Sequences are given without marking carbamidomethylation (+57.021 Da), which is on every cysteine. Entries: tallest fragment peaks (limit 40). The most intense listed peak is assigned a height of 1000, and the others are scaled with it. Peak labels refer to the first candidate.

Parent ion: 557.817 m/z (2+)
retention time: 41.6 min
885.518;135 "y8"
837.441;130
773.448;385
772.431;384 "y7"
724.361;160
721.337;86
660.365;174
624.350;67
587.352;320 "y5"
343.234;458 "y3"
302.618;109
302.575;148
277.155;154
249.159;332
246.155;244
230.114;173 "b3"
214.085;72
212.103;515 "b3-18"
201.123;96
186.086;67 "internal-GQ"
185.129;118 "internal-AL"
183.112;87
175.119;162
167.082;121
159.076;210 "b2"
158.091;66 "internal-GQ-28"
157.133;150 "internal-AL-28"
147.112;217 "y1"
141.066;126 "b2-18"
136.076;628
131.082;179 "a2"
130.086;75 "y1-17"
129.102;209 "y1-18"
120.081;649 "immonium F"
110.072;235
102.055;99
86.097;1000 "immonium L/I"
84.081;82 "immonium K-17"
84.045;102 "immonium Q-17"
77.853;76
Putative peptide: ASALGQPFPVK
Confidence: very high
Other candidates: nothing close
Mods: none
Share of listed intensity explained: 59%
Bonds covered: 6 of 10
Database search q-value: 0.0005
Observed mass: 1113.619 Da
Residues the ladder does not order: A1-S2, G5-Q6, P7-F8, P9-V10

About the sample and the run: Organism: Aspergillus brasiliensis CBS 101740. Experimental condition: strain: CBS 101740; material: conidia; treatment: untreated control; dose: 0 J/cm2. Proteolysis was carried out with trypsin. MS instrument: Q Exactive HF.